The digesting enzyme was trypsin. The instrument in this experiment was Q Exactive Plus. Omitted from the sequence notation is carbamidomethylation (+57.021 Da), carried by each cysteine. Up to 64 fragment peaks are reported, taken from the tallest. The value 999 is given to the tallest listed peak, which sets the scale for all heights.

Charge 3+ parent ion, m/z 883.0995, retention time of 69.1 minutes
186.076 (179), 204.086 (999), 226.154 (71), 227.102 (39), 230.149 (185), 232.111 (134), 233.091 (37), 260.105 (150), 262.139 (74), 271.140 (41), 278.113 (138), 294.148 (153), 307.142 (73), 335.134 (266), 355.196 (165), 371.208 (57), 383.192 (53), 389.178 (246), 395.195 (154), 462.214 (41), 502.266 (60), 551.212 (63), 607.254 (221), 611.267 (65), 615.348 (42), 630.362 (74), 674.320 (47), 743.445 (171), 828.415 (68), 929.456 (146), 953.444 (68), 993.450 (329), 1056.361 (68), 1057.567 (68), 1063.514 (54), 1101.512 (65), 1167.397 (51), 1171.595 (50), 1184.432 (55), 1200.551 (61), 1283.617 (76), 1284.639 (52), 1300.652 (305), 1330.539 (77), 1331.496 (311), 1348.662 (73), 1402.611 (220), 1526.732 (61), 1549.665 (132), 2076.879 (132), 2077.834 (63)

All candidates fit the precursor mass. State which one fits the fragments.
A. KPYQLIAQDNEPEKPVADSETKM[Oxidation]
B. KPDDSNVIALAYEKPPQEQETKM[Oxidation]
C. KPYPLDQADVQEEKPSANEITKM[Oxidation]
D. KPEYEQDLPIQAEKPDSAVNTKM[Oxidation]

Answer: A
Matched fragment ions of the b and y series: 12 for A, 3 for B, 3 for C and 4 for D.

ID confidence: 99%
Identified fragments: 993.45 -> y9; 1300.65 -> b11; 389.18 -> int PYQ; 230.15 -> y2-CH4SO; 743.45 -> b6; 355.20 -> int PEK; 395.20 -> y3; 294.15 -> y2; 929.46 -> y9-CH4SO; 1283.62 -> b11-NH3; 630.36 -> b5; 226.15 -> b2; 1057.57 -> b9; 611.27 -> y5; 1526.73 -> b13; 502.27 -> int PYQL; 371.21 -> b3-H2O; 383.19 -> int PVAD; 1171.60 -> b10; 674.32 -> y12++; 615.35 -> int PYQLI